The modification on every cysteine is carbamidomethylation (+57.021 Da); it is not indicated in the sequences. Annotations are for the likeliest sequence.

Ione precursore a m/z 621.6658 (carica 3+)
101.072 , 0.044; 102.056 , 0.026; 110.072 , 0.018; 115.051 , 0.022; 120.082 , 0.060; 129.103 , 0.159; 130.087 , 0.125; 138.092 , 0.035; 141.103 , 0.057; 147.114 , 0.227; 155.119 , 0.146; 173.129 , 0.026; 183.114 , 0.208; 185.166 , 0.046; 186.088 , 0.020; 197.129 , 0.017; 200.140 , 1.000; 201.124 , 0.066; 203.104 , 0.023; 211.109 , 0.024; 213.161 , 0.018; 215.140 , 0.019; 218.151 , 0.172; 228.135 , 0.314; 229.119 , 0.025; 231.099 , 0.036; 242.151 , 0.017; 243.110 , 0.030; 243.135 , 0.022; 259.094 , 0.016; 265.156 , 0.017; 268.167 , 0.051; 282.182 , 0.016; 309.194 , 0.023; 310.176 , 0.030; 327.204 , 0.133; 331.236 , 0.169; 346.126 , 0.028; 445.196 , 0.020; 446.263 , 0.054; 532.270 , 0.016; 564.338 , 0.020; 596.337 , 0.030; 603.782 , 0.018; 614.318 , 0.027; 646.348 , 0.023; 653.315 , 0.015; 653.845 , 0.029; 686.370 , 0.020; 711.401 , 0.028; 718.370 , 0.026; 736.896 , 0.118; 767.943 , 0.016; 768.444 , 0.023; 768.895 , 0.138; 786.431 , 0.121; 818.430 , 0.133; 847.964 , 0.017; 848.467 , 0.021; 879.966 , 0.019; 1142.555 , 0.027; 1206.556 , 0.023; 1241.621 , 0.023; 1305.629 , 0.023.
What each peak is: 102.056: imm E, 129.103: y1-H2O+, 130.087: y1-NH3+, 147.114: y1+, 185.166: int. LV-CO, 200.140: a2+, 201.124: y2-NH3+, 203.104: int. TE-CO, 211.109: b2-NH3+, 213.161: int. LV, 218.151: y2+, 228.135: b2+, 229.119: int. DL, 231.099: int. TE, 309.194: b3-H2O+, 310.176: b3-NH3+, 327.204: b3+, 331.236: y3+, 346.126: int. TED, 445.196: int. VTED, 446.263: y4+, 564.338: y10-CH4SO++, 596.337: y10++, 653.845: y11++, 686.370: y12-CH4SO++, 718.370: y12++, 736.896: y13-CH4SO++, 768.895: y13++, 786.431: y14-CH4SO++, 818.430: y14++
Top hit: NLVTEDVM[+15.9949]RMLVDLAK
P(correct): 0.50
Lower-ranked matches: NLVTEDVMRM[+15.9949]LVDLAK [0.45]
Localization is not certain.
Protein's organism: Homo sapiens

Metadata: The material is from Homo sapiens. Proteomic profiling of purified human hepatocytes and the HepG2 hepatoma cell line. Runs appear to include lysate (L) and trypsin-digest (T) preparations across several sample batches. Sample conditions: method: Q Exactive, LC-MS/MS. The digestion used trypsin. Tandem mass spectra were obtained by HCD.